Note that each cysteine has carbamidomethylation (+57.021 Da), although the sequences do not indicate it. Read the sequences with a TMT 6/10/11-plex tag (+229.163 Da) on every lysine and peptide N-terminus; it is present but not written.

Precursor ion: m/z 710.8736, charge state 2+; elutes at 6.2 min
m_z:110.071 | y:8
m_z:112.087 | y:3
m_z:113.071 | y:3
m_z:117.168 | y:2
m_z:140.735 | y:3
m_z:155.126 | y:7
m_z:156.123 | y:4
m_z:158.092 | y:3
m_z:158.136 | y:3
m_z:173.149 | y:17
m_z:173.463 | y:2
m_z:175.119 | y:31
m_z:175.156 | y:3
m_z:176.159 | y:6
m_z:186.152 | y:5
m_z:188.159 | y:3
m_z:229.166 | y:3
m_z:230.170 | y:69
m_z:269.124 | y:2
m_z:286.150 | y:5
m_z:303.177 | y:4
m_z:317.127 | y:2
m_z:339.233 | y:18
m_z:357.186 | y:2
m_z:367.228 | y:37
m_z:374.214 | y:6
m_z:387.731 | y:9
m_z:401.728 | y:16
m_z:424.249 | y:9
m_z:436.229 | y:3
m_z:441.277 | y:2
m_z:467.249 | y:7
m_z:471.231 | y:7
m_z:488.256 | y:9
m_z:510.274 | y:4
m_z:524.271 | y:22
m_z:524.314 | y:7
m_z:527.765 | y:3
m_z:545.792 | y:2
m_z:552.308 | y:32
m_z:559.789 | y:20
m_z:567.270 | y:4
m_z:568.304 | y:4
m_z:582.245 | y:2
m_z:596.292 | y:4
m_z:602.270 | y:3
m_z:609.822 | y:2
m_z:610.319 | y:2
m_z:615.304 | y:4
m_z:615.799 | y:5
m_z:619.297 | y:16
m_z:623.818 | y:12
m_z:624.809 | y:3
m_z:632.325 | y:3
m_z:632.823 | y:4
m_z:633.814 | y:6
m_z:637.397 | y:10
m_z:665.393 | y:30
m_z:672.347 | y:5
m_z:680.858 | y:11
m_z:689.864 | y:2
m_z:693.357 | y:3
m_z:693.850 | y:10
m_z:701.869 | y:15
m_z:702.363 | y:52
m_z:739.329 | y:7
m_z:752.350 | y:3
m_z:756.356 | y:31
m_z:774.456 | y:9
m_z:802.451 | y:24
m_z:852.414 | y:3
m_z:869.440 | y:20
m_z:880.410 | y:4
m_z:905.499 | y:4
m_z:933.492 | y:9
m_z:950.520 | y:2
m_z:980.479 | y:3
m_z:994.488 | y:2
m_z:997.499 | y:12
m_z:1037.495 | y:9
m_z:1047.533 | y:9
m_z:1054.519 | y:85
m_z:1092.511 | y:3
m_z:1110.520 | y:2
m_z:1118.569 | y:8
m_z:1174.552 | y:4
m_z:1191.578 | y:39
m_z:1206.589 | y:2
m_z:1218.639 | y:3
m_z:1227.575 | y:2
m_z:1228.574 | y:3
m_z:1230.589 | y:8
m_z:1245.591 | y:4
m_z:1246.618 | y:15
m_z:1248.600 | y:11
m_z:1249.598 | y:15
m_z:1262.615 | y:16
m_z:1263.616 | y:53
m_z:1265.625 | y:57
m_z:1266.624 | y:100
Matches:
#1 HGQLHMNAQR [confident]
Formula: C56[13C]4H98N21[15N]O16S; Precursor mass error: -2.1 ppm; Intensity explained: 60%; Bonds covered: 9 of 9; Protein's organism: Chaetomium thermophilum; Precursor neutral mass: 1419.733 Da
Interpreted peaks: 175.12 [y(1)]; 303.18 [y(2)]; 374.21 [y(3)]; 488.26 [y(4)]; 619.30 [y(5)]; 756.36 [y(6)]; 869.44 [y(7)]; 997.50 [y(8)]; 1054.52 [y(9)]; 527.77 [y(9)^2]; 367.23 [b(1)]; 424.25 [b(2)]; 552.31 [b(3)]; 665.39 [b(4)]; 802.45 [b(5)]; 401.73 [b(5)^2]; 933.49 [b(6)]; 467.25 [b(6)^2]; 1047.53 [b(7)]; 524.27 [b(7)^2]; 1118.57 [b(8)]; 559.79 [b(8)^2]; 1246.62 [b(9)]; 623.82 [b(9)^2]; 158.09 [y(1)-17]; 286.15 [y(2)-17]; 357.19 [y(3)-17]; 471.23 [y(4)-17]; 602.27 [y(5)-17]; 739.33 [y(6)-17]; 852.41 [y(7)-17]; 980.48 [y(8)-17]; 1037.50 [y(9)-17]; 615.30 [b(9)-17^2]; 339.23 [a(1)]; 524.31 [a(3)]; 637.40 [a(4)]; 774.46 [a(5)]; 905.50 [a(6)]; 1218.64 [a(9)]; 701.87 [precursor-18^2]; 702.36 [precursor-17^2]; 317.13 [internal MNA]; 436.23 [internal GQLH]; 110.07 [H immonium]; 112.09 [R-17 immonium]; 230.17 [tag ion]

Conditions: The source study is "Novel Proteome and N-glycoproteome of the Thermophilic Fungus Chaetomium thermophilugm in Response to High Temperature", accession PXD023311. Organism of origin: Thermochaetoides thermophila. Recorded for this sample: strain: CGMCC 3.17990; material: mycelium; medium: CCM medium; time: 3 days growth; temperature: 30, 50 and 55 °C mixed in one TMT set; fraction: 14. Enzymatic digestion was performed using trypsin. The instrument was Q Exactive Plus, and the fragmentation method was HCD.